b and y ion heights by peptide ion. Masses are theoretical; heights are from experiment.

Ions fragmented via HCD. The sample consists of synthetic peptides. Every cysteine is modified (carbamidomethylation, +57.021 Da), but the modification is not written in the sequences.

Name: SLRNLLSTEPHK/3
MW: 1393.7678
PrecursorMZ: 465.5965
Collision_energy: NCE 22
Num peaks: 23
147.113 40 y1
201.123 20 b2
284.172 40 y2
292.679 200 b5^2+
306.161 60 y5^2+
349.221 180 b6^2+
349.677 220 y6^2+
381.224 210 y3
392.737 80 b7^2+
406.219 50 y7^2+
443.261 10 b8^2+
471.267 60 b4
507.783 10 b9^2+
510.267 60 y4
584.352 669 b5
597.833 60 y10^2+
611.315 210 y5
624.838 70 b11^2+
654.375 10 y11^2+
697.436 170 b6
698.347 999 y6
784.468 40 b7
811.431 60 y7

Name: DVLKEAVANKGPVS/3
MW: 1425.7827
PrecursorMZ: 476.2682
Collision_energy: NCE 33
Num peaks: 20
106.050 922 y1
205.118 61 y2
215.103 461 b2
302.171 138 y3
328.187 154 b3
359.193 246 y4
456.282 138 b4
487.287 277 y5
550.309 261 y11^2+
563.317 246 b11^2+
585.324 277 b5
601.330 599 y6
606.851 154 y12^2+
611.843 46 b12^2+
656.361 999 b6
661.377 77 b13^2+
672.367 615 y7
755.430 169 b7
842.473 261 y9
971.516 77 y10

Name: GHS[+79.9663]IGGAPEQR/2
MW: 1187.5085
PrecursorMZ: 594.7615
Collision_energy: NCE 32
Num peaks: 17
175.119 80 y1
195.088 999 b2
303.178 230 y2
362.086 160 b3
432.220 10 y3
475.170 20 b4
529.273 330 y4
532.192 40 b5
566.251 80 y10^2+
589.213 20 b6
600.310 70 y5
657.331 180 y6
660.250 70 b7
714.353 949 y7
827.437 779 y8
886.345 10 b9
994.435 200 y9

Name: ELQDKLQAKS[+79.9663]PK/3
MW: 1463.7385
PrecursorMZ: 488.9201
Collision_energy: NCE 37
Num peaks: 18
147.113 230 y1
243.134 40 b2
244.166 999 y2
364.203 20 b6^2+
371.193 20 b3
411.164 100 y3
426.223 20 y7^2+
490.270 100 y8^2+
539.259 70 y4
547.784 50 y9^2+
610.296 200 y5
611.297 40 b10^2+
611.813 30 y10^2+
668.355 60 y11^2+
727.398 40 b6
738.355 40 y6
851.439 110 y7
979.534 20 y8

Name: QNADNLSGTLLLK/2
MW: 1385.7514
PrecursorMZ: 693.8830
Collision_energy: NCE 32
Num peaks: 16
147.113 330 y1
243.109 240 b2
260.197 430 y2
314.146 100 b3
373.281 270 y3
429.173 30 b4
486.365 150 y4
587.413 80 y5
644.434 400 y6
656.300 10 b6
731.466 999 y7
844.550 360 y8
958.593 320 y9
1073.620 370 y10
1144.657 370 y11
1258.700 90 y12

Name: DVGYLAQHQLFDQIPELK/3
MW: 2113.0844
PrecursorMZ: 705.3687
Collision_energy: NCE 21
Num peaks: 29
147.113 20 y1
215.103 280 b2
260.197 30 y2
272.124 110 b3
421.735 10 y7^2+
435.187 110 b4
486.292 210 y4
495.269 40 y8^2+
506.746 40 b9^2+
548.271 70 b5
563.288 90 b10^2+
599.376 40 y5
619.309 20 b6
636.822 40 b11^2+
684.370 60 y11^2+
694.336 30 b12^2+
727.435 50 y6
748.399 50 y12^2+
758.365 60 b13^2+
783.917 260 y13^2+
814.907 50 b14^2+
840.459 370 y14^2+
842.462 100 y7
921.991 90 y15^2+
950.502 999 y16^2+
989.530 110 y8
1012.485 20 b9
1102.614 10 y9
1125.569 40 b10

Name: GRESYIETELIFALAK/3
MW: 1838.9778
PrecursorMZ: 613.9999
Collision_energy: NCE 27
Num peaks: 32
147.113 90 y1
214.130 20 b2
218.150 250 y2
297.138 20 b5^2+
331.234 160 y3
331.715 50 y6^2+
343.172 20 b3
353.680 60 b6^2+
388.257 50 y7^2+
402.271 280 y4
418.201 90 b7^2+
430.204 30 b4
468.725 140 b8^2+
503.303 70 y9^2+
533.246 150 b9^2+
549.340 939 y5
589.788 110 b10^2+
593.268 569 b5
646.330 30 b11^2+
662.424 999 y6
706.352 589 b6
719.864 10 b12^2+
755.383 20 b13^2+
775.508 789 y7
835.394 519 b7
904.550 280 y8
936.442 130 b8
1005.598 290 y9
1065.485 370 b9
1134.641 100 y10
1178.569 140 b10
1291.653 10 b11